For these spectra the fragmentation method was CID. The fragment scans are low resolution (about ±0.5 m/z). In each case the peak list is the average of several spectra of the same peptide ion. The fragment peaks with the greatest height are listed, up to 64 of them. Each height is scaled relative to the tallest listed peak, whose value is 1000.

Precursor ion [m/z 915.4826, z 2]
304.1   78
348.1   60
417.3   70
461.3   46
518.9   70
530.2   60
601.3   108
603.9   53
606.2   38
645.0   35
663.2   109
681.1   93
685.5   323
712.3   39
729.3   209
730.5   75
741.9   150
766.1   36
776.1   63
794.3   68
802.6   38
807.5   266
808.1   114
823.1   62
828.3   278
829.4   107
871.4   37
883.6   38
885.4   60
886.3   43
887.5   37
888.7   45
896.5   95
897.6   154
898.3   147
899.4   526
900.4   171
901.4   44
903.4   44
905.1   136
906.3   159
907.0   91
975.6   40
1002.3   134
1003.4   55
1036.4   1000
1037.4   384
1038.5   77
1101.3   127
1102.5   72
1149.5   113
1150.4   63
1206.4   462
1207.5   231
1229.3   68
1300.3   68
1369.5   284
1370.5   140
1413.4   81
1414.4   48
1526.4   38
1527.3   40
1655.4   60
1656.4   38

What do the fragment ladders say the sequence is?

With a charge of 2+, the precursor at m/z 915.4826 amounts to 1828.951 Da as a neutral molecule.

For the y series, read from the C-terminus and start from water plus a proton (19.018):
y2 304.1: +285.1 = tentatively E + R, or V + W, order unknown
y4 530.2: +226.1 = tentatively E + P, or L/I + L/I, order unknown
y5 601.3: +71.1 = A
y6 729.3: +128.0 = K/Q
y7 828.3: +99.0 = V
y8 899.4: +71.1 = A
y9 1036.4: +137.0 = H
y10 1149.5: +113.1 = L/I
y11 1206.4: +56.9 = G
y12 1369.5: +163.1 = Y
Mass difference, last y ion to MH+: 460.5 = a gap, left open

Start at 1.007 (a proton) and follow the b series from the N-terminus:
b? 348.1: +347.1 = a gap, left open
b? 681.1: +333.0 = tentatively F + W, or M(+15.99) + W, order unknown
b? 794.3: +113.2 = L/I
b? 1002.3: +208.0 = tentatively A + H, order unknown
b? 1101.3: +99.0 = V
b? 1229.3: +128.0 = K/Q

Across the two ladders, b 348.1 to the complement of y 1369.5: 113.4 = L/I

That gives {347.1}LYGLHAV(K/Q)A{226.1}{285.1}; these steps do not settle the rest. Each L may be isoleucine.

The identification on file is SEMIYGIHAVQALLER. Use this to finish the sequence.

The gap of 347.1 is SEM, calculated 347.115.
The gap of 226.1 is LL, calculated 226.168.
The gap of 285.1 is ER, calculated 285.144.
The whole peptide comes to 1828.951 Da, against 1828.951 measured.

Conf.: confident, 99%
Fragment annotation:
  304.1 y2
  530.2 y4
  601.3 y5
  729.3 y6
  828.3 y7
  899.4 y8
  1036.4 y9
  1149.5 y10
  1206.4 y11
  603.9 y11++
  1369.5 y12
  685.5 y12++
  741.9 y13++
  807.5 y14++
  348.1 b3
  681.1 b6
  794.3 b7
  1002.3 b9
  1101.3 b10
  1229.3 b11
  712.3 y6-NH3
  663.2 b6-H2O
  776.1 b7-H2O
  906.3 parent-H2O++
  829.4 y7 isotope
  900.4 y8 isotope
  1003.4 b9 isotope
  1037.4 y9 isotope
  1102.5 b10 isotope
  1150.4 y10 isotope
  1207.5 y11 isotope
  1370.5 y12 isotope